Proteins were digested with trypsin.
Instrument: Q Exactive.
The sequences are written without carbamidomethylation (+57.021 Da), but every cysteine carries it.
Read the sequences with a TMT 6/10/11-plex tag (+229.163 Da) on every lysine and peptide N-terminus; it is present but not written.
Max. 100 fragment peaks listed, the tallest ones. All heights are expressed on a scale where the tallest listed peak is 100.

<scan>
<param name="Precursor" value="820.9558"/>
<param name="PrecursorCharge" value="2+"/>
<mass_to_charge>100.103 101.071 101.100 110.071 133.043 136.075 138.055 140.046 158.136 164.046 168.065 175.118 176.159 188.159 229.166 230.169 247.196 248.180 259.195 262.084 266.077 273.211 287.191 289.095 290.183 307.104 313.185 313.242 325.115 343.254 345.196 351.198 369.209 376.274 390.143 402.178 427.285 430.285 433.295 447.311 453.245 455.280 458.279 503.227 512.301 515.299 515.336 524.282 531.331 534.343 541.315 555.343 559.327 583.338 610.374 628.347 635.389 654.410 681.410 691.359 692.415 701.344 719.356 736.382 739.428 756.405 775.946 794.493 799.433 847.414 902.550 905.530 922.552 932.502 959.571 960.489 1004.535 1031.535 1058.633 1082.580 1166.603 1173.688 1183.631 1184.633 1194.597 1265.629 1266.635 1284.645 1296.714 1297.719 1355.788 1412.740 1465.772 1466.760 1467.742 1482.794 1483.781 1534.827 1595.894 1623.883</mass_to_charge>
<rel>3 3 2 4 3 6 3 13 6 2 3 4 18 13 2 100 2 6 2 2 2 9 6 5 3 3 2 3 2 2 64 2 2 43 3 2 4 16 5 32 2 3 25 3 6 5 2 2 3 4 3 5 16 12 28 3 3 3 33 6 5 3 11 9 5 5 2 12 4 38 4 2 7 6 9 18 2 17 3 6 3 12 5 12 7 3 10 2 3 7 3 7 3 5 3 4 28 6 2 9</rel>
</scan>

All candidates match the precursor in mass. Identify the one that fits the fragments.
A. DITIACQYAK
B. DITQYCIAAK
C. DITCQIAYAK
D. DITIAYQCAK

C.

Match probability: 99%
Peak assignments: 376.274 is y1 +K | 447.311 is y2 +A | 610.374 is y3 +Y | 681.410 is y4 +A | 794.493 is y5 +I | 922.552 is y6 +Q | 1082.580 is y7 +C | 1183.631 is y8 +T | 1296.714 is y9 +I | 345.196 is b1 +D | 458.279 is b2 +I | 559.327 is b3 +T | 719.356 is b4 +C | 847.414 is b5 +Q | 960.489 is b6 +I | 1031.535 is b7 +A | 1194.597 is b8 +Y | 1265.629 is b9 +A | 905.530 is y6-NH3 | 1166.603 is y8-NH3 | 541.315 is b3-H2O | 701.344 is b4-H2O | 430.285 is a2 | 531.331 is a3 | 691.359 is a4 | 932.502 is a6 | 262.084 is internal-TC | 289.095 is internal-CQ | 313.185 is internal-QIA | 390.143 is internal-TCQ | 402.178 is internal-CQI | 503.227 is internal-ITCQ | 101.071 is imm. Q | 133.043 is imm. C(cam) | 136.075 is imm. Y | 230.169 is cleaved tag